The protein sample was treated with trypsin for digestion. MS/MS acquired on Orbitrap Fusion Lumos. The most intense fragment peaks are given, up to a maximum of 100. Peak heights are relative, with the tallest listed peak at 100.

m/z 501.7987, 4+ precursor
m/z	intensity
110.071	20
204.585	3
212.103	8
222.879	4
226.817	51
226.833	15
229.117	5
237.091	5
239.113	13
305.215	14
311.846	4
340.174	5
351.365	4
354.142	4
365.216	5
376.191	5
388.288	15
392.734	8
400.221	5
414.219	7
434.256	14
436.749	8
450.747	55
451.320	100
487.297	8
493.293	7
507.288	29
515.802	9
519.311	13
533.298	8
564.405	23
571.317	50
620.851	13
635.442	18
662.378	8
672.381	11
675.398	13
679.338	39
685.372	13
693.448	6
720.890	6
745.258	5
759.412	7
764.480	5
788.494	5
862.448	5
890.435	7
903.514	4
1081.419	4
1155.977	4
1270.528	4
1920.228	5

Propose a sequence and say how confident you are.
THDNK[TMTpro]LQVEAIK[TMTpro]
Chance of being right: 0.99

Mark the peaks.
110.07 is immonium H | 229.12 is int. VE | 239.11 is b2 | 305.22 is cleaved tag | 354.14 is b3 | 450.75 is b5^2 | 451.32 is y1 | 507.29 is b6^2 | 564.41 is y2 | 571.32 is b7^2 | 620.85 is b8^2 | 635.44 is y3 | 662.38 is int. DNK[TMTpro] | 685.37 is b9^2 | 720.89 is b10^2 | 764.48 is y4 | 788.49 is int. NK[TMTpro]LQ

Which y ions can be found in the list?
y1, y2, y3 and y4.

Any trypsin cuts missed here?
The enzyme failed to cut after K5, giving a count of 1.

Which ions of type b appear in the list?
b2, b3, b5, b6, b7, b8, b9 and b10.

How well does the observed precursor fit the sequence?
Theory gives m/z 501.7988; the error is then -0.2 ppm.